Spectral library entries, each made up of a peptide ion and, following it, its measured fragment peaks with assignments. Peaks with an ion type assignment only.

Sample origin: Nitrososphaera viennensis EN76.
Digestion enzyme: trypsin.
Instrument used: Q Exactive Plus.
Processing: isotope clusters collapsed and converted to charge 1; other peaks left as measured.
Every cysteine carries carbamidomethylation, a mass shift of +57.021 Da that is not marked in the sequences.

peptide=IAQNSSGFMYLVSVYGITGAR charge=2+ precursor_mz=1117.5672
1. 157.1339 [6] [a2]
2. 175.1194 [9] [y1]
3. 185.1284 [7] [b2]
4. 200.1030 [7] [int. AQ]
5. 202.0804 [3] [int. NS]
6. 243.1087 [6] [int. QN]
7. 303.1774 [17] [y3]
8. 313.1870 [19] [b3]
9. 404.2241 [21] [y4]
10. 574.3310 [20] [y6]
11. 737.3938 [53] [y7]
12. 836.4692 [14] [y8]
13. 923.4924 [100] [y9]
14. 1022.5664 [59] [y10]
15. 1135.6407 [71] [y11]
16. 1298.7080 [80] [y12]
17. 1429.7531 [88] [y13]
18. 1576.8263 [21] [y14]
19. 1633.8448 [26] [y15]
20. 1720.8625 [45] [y16]
21. 1807.9106 [34] [y17]
22. 1921.9169 [6] [y18]
Confidence: firm

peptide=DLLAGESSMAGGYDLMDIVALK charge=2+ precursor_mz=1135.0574
1. 229.1183 [100] [b2]
2. 331.2340 [32] [y3]
3. 342.2037 [38] [b3]
4. 413.2400 [31] [b4]
5. 543.3820 [13] [y5]
6. 599.3029 [23] [b6]
7. 773.3624 [15] [b8]
8. 902.5465 [16] [y8]
9. 1294.6674 [100] [y12]
10. 1365.7125 [84] [y13]
11. 1496.7400 [24] [y14]
12. 1583.7899 [34] [y15]
13. 1670.8112 [61] [y16]
14. 1856.8785 [25] [y18]
Confidence: firm